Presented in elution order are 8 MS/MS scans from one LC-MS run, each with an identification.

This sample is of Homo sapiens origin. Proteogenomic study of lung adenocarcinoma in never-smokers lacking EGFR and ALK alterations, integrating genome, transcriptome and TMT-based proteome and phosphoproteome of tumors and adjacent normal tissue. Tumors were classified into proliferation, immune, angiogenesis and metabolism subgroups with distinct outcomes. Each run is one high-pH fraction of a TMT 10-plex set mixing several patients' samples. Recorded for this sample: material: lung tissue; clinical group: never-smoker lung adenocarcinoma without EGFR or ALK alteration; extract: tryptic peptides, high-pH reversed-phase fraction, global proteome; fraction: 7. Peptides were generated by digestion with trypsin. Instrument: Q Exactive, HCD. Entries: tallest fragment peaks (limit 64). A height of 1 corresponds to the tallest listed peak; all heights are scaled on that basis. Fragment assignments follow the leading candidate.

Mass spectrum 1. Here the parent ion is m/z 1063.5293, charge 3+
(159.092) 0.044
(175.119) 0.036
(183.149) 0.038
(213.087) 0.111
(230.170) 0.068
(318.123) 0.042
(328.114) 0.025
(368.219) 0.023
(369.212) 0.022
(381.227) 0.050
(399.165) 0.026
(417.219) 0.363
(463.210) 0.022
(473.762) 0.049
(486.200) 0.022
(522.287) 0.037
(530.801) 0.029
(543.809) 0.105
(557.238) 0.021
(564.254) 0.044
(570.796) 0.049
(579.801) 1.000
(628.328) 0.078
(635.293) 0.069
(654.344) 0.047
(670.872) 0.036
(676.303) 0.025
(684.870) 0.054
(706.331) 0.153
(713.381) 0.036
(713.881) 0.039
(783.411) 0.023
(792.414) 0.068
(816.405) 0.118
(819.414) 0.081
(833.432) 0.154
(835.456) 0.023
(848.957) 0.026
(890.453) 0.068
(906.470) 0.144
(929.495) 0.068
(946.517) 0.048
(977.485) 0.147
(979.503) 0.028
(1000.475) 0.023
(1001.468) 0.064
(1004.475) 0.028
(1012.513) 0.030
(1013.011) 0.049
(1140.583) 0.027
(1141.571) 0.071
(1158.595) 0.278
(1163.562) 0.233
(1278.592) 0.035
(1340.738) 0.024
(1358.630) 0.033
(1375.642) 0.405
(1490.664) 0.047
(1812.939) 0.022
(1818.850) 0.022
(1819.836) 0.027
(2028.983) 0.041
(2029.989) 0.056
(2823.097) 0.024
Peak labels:
579.801 → b(9)^2
1375.642 → y(12)
417.219 → b(6)^2
1158.595 → b(9)
1163.562 → y(10)
833.432 → b(6)
706.331 → y(6)
977.485 → y(9)
906.470 → b(16)^2
816.405 → b(6)-NH3
213.087 → int. PD
819.414 → y(7)
628.328 → b(10)^2
1141.571 → b(9)-NH3
635.293 → y(5)
890.453 → y(8)
230.170 → cleaved tag
792.414 → b(14)^2
929.495 → b(7)-NH3
2029.989 → y(19) M+1
684.870 → b(11)^2
1013.011 → b(18)^2 M+1
473.762 → b(7)^2
570.796 → b(9)-H2O^2
946.517 → b(7)
1490.664 → y(13)
159.092 → imm(W)
564.254 → y(4)
318.123 → y(2)-NH3
2028.983 → y(19)
713.881 → b(12)^2 M+1
522.287 → b(8)^2
175.119 → y(1)
713.381 → b(12)^2
1278.592 → y(11)
1012.513 → b(18)^2
1140.583 → b(9)-H2O
848.957 → b(15)^2
399.165 → int. PDW
328.114 → int. DPD
783.411 → b(14)-H2O^2
369.212 → int. PIGT
463.210 → y(3)
1818.850 → y(17)
486.200 → int. PDWS
557.238 → int. PDWSA
Possible peptides:
  [TMT6plex]-STSRGDLPDPIGTGLDPDWSAIAATQC[Carbamidomethyl]R via the M+2 peak - very high
Matched intensity: 88%; Order not shown by the fragments: S1-D6, T13-G14, Q26-C27

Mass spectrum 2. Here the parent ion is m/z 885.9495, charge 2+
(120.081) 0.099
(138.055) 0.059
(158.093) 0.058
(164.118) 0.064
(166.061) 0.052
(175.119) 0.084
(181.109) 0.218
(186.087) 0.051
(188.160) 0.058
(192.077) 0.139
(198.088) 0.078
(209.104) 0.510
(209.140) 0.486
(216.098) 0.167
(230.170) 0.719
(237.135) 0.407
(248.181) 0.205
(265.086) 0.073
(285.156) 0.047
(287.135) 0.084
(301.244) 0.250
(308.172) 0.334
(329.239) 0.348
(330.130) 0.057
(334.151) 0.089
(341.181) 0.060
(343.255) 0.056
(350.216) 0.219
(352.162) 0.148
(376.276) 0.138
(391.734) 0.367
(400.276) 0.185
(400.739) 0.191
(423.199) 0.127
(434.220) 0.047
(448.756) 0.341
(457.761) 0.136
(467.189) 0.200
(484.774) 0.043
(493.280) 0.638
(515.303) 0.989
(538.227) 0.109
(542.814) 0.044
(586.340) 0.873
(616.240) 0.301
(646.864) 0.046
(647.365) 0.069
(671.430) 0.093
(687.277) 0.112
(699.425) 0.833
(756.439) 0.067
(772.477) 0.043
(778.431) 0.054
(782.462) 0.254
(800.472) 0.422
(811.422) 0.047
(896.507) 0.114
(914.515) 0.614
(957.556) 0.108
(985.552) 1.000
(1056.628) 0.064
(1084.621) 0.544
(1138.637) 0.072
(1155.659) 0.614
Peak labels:
985.552 → b(8)
515.303 → b(3)
586.340 → b(4)
699.425 → b(5)
230.170 → cleaved tag
914.515 → b(7)
1155.659 → b(10)
1084.621 → b(9)
209.104 → int. AH
209.140 → int. HV-CO
800.472 → b(6)
237.135 → int. HV
329.239 → b(1)
308.172 → int. VAH
616.240 → y(5)
782.462 → b(6)-H2O
301.244 → a(1)
181.109 → int. AH-CO
467.189 → int. HVDD
400.276 → b(2)
216.098 → int. TN
352.162 → int. HVD
423.199 → int. AHVD
896.507 → b(7)-H2O
687.277 → y(6)
957.556 → a(8)
671.430 → a(5)
287.135 → int. TNA
198.088 → int. TN-H2O
265.086 → y(2)
1138.637 → b(10)-NH3
647.365 → b(11)^2 M+1
1056.628 → a(9)
158.093 → int. NA-CO
330.130 → int. VDD
186.087 → int. NA
811.422 → b(14)^2
285.156 → int. NAV
646.864 → b(11)^2
772.477 → a(6)
Possible peptides:
  [TMT6plex]-VADALTNAVAHVDDM - very high
Matched intensity: 78%; Order not shown by the fragments: V12-D13

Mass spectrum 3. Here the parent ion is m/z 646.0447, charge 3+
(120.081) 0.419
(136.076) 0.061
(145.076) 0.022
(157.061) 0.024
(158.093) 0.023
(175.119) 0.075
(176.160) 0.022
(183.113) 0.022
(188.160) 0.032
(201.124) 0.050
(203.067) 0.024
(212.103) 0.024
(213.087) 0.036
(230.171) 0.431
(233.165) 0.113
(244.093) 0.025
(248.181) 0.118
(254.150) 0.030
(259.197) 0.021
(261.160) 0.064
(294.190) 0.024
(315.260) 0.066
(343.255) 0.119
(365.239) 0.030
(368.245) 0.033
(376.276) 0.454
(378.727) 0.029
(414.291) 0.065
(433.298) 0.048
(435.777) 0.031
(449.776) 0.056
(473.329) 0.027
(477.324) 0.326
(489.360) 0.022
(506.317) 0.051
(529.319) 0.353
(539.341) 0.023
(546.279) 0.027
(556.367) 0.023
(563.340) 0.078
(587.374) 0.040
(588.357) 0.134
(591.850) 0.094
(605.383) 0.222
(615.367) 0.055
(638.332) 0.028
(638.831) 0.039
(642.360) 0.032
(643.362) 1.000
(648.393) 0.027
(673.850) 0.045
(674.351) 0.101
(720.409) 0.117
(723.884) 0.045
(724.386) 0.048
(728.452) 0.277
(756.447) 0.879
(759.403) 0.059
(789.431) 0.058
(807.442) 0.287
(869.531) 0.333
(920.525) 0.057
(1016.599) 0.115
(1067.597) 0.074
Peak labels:
643.362 → b(4)
756.447 → b(5)
376.276 → y(1)
230.171 → cleaved tag
120.081 → imm(F)
529.319 → b(3)
869.531 → b(6)
477.324 → y(2)
807.442 → y(5)
728.452 → a(5)
605.383 → y(3)
588.357 → y(3)-NH3
343.255 → b(1)
720.409 → y(4)
1016.599 → b(7)
233.165 → int. IF-CO
1067.597 → y(7)
315.260 → a(1)
414.291 → b(2)
261.160 → int. IF
789.431 → y(5)-H2O
920.525 → y(6)
615.367 → a(4)
201.124 → int. LS
587.374 → y(3)-H2O
244.093 → int. DQ
203.067 → int. SD
294.190 → y(3)-H2O^2
183.113 → int. LS-H2O
Possible peptides:
  [TMT6plex]-IADNIIFLSDQTK[TMT6plex] - very high
Matched intensity: 81%; Order not shown by the fragments: none

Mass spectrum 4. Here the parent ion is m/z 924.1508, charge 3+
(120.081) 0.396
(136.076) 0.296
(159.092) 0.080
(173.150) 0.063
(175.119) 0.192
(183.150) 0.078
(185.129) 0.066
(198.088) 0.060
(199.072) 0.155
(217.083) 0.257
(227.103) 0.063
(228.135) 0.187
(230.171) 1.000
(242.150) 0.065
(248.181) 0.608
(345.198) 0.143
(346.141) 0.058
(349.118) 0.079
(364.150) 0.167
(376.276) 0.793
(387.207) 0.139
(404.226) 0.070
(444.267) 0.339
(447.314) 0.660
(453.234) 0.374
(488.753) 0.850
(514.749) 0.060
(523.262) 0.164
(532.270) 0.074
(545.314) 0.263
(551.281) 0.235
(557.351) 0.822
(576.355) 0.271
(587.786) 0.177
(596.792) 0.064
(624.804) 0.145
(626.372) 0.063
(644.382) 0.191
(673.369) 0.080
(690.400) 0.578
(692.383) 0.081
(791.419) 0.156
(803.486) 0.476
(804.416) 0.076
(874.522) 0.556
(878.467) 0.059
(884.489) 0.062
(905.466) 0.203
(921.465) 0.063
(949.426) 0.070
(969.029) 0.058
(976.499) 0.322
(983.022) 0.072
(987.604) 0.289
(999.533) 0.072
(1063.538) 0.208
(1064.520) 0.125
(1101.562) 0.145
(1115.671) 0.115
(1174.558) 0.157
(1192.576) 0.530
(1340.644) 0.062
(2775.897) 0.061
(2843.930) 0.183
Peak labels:
230.171 → cleaved tag
557.351 → b(3)
376.276 → y(1)
447.314 → y(2)
690.400 → y(4)
874.522 → y(6)
1192.576 → b(9)
803.486 → y(5)
120.081 → imm(F)
444.267 → b(2)
976.499 → b(7)
987.604 → y(7)
576.355 → y(3)
217.083 → int. SE
1063.538 → b(8)
905.466 → b(6)
644.382 → b(4)
228.135 → int. VQ
364.150 → int. SEF
1174.558 → b(9)-H2O
791.419 → b(5)
199.072 → int. SE-H2O
345.198 → b(1)
1115.671 → y(8)
673.369 → y(4)-NH3
349.118 → int. SM[Oxidation]N
999.533 → b(8)-CH4SO
185.129 → int. IA
242.150 → int. QI
626.372 → b(4)-H2O
346.141 → int. SEF-H2O
Possible peptides:
  [TMT6plex]-DVISM[Oxidation]NASEFSEVQIALNEAK[TMT6plex] via the M+1 peak - very high
Matched intensity: 65%; Order not shown by the fragments: F10-V13

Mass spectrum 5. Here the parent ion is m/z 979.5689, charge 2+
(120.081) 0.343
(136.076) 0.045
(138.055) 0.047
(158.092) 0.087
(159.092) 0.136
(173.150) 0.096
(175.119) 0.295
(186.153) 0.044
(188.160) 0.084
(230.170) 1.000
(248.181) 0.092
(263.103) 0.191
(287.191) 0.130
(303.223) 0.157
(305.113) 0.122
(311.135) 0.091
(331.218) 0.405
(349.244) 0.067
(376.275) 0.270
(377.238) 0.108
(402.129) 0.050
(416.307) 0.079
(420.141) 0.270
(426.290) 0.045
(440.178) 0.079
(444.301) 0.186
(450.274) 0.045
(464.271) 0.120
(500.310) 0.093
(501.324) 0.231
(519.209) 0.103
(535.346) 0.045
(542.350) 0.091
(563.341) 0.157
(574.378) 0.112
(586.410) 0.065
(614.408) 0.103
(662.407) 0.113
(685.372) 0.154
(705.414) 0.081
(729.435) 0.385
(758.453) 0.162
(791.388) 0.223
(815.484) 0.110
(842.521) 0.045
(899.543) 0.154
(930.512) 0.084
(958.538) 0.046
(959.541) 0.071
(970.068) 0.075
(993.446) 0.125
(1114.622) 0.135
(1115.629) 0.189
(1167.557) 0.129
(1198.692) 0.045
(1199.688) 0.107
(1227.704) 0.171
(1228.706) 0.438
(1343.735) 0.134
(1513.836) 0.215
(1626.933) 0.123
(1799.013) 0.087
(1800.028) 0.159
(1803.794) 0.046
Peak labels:
230.170 → cleaved tag
1228.706 → y(12) M+1
331.218 → b(1)
729.435 → b(5)
175.119 → y(1)
501.324 → b(3)
1115.629 → y(11) M+1
444.301 → b(2)
1227.704 → y(12)
758.453 → y(7)
303.223 → a(1)
899.543 → b(7)
1114.622 → y(11)
1199.688 → b(10) M+1
614.408 → b(4)
158.092 → y(1)-NH3
416.307 → a(2)
959.541 → y(9) M+1
586.410 → a(4)
958.538 → y(9)
426.290 → b(2)-H2O
1198.692 → b(10)
842.521 → b(6)
Possible peptides:
  [TMT6plex]-TIGLDIGVAEISQLAAR via the M+2 peak - very high
Matched intensity: 48%; Order not shown by the fragments: A9-E10, I11-A16

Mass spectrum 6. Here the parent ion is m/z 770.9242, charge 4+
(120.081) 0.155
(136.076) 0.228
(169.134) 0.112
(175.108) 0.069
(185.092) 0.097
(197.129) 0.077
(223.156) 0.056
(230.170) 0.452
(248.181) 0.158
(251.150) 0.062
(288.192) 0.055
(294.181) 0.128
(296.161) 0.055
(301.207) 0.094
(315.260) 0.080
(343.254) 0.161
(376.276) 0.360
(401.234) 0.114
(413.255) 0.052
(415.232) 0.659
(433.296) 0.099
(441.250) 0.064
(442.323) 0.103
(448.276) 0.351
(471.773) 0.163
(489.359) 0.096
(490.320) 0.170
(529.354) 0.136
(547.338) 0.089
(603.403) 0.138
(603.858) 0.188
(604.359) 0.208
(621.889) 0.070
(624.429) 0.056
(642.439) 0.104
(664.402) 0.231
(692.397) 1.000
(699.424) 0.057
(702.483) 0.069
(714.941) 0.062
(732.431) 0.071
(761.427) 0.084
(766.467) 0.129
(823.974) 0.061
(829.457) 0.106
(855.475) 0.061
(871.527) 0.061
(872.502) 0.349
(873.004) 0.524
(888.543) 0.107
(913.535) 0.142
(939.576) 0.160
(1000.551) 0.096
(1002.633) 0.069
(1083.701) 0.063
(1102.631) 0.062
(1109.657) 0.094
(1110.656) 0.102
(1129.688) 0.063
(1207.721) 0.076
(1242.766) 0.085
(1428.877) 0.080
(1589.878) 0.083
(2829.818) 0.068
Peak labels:
692.397 → b(4)
415.232 → b(5)^2
873.004 → y(14)^2 M+1
230.170 → cleaved tag
376.276 → y(1)
448.276 → b(2)
872.502 → y(14)^2
664.402 → a(4)
471.773 → b(6)^2
120.081 → imm(F)
888.543 → y(6)
829.457 → b(5)
185.092 → int. PS
301.207 → b(1)
1242.766 → y(9)
1428.877 → y(11)
621.889 → y(9)^2
702.483 → y(4)
1129.688 → y(8)
714.941 → y(11)^2
251.150 → int. HL
871.527 → y(6)-NH3
823.974 → y(13)^2
223.156 → int. HL-CO
Possible peptides:
  [TMT6plex]-AFPFHLMFDPSMSVLQLGEGLRK[TMT6plex] via the M+2 peak - very high
Matched intensity: 56%; Order not shown by the fragments: P3-F4, M7-D9, S11-M12, S13-V14, Q16-L17, G18-E19, G20-R22

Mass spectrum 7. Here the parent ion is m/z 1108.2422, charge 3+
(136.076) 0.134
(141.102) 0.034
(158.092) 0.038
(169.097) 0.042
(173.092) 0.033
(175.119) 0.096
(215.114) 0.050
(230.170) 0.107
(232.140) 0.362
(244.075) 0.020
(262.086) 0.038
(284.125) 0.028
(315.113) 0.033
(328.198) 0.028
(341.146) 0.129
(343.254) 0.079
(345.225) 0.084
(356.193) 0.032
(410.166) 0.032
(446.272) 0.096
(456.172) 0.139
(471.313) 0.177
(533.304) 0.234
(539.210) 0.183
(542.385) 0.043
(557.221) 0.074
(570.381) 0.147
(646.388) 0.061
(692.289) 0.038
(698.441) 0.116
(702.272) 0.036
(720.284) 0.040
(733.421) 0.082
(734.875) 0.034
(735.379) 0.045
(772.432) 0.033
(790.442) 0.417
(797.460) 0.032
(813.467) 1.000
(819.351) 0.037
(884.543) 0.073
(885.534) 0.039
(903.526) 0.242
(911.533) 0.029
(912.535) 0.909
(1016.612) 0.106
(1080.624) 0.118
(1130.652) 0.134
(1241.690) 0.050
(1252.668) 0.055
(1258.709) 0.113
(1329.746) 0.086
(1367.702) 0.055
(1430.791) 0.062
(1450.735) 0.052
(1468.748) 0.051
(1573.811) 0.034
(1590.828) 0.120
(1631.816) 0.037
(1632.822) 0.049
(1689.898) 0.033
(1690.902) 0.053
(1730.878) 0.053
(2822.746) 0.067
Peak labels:
813.467 → b(5)
912.535 → b(6)
790.442 → y(8)
232.140 → y(2)
903.526 → y(9)
533.304 → y(5)
471.313 → b(2)
570.381 → b(3)
456.172 → int. PAGDD
1130.652 → y(11)
136.076 → imm(Y)
341.146 → int. PAGD
1590.828 → y(15)
1080.624 → b(8)
698.441 → b(4)
1258.709 → y(12)
230.170 → cleaved tag
1016.612 → y(10)
446.272 → y(4)
175.119 → y(1)
1329.746 → y(13)
345.225 → y(3)
733.421 → y(7)
343.254 → b(1)
557.221 → int. PAGDDT
884.543 → a(6)
1430.791 → y(14)
646.388 → y(6)
1252.668 → b(10)
1367.702 → b(11)
1730.878 → b(14)
1690.902 → y(16) M+1
1450.735 → b(12)-H2O
1468.748 → b(12)
215.114 → y(2)-NH3
1241.690 → y(12)-NH3
1632.822 → b(13) M+1
542.385 → a(3)
169.097 → int. PA
262.086 → int. C[Carbamidomethyl]T
158.092 → y(1)-NH3
1631.816 → b(13)
1573.811 → y(15)-NH3
141.102 → int. PA-CO
1689.898 → y(16)
772.432 → y(8)-H2O
173.092 → int. TA
356.193 → int. QVQ
328.198 → y(3)-NH3
244.075 → int. C[Carbamidomethyl]T-H2O
Possible peptides:
  [TMT6plex]-LQVQDVPAGDDTYVC[Carbamidomethyl]TAQNLLGSISTIGR via the M+2 peak - very high
Matched intensity: 91%; Order not shown by the fragments: P7-A8, G9-D10

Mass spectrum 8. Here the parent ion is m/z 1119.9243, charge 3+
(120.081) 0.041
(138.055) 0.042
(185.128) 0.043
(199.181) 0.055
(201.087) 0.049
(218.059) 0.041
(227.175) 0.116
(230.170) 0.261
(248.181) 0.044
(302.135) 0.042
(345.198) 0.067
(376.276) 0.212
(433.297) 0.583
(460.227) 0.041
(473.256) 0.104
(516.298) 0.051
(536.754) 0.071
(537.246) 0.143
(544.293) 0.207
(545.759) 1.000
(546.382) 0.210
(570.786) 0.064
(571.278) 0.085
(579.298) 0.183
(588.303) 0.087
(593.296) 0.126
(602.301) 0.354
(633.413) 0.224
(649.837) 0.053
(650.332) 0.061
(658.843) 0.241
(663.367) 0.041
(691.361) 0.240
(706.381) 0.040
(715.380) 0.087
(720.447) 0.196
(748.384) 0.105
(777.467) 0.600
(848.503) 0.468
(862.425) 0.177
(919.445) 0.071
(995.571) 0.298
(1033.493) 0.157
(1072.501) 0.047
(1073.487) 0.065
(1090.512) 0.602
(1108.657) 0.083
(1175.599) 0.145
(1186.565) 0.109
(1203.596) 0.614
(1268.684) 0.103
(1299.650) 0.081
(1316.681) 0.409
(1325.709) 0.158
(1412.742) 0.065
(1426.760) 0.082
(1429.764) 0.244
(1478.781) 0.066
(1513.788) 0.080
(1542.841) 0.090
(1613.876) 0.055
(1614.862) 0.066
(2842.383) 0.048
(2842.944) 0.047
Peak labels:
1203.596 → b(10)
1090.512 → b(9)
777.467 → y(6)
433.297 → y(2)
848.503 → y(7)
1316.681 → b(11)
995.571 → y(8)
230.170 → cleaved tag
1429.764 → b(12)
691.361 → b(4)
633.413 → y(4)
376.276 → y(1)
546.382 → y(3)
544.293 → b(3)
720.447 → y(5)
862.425 → b(6)
1325.709 → y(11)
1033.493 → b(8)
1175.599 → a(10)
227.175 → int. II
1186.565 → b(10)-NH3
748.384 → b(5)
473.256 → b(2)
1268.684 → y(10)
1542.841 → b(13)
1108.657 → y(9)
1426.760 → y(12)
1299.650 → b(11)-NH3
1513.788 → y(13)
919.445 → b(7)
345.198 → b(1)
1412.742 → b(12)-NH3
1073.487 → b(9)-NH3
199.181 → int. II-CO
1613.876 → b(14)
516.298 → a(3)
201.087 → int. AE
1072.501 → b(9)-H2O
185.128 → int. IA
302.135 → int. AET
218.059 → int. GC[Carbamidomethyl]
120.081 → imm(F)
663.367 → a(4)
Possible peptides:
  [TMT6plex]-DQAFGNGNGIIIIAETSTGC[Carbamidomethyl]LFAGSSLGK[TMT6plex] via the M+1 peak - very high
Matched intensity: 72%; Order not shown by the fragments: E15-T16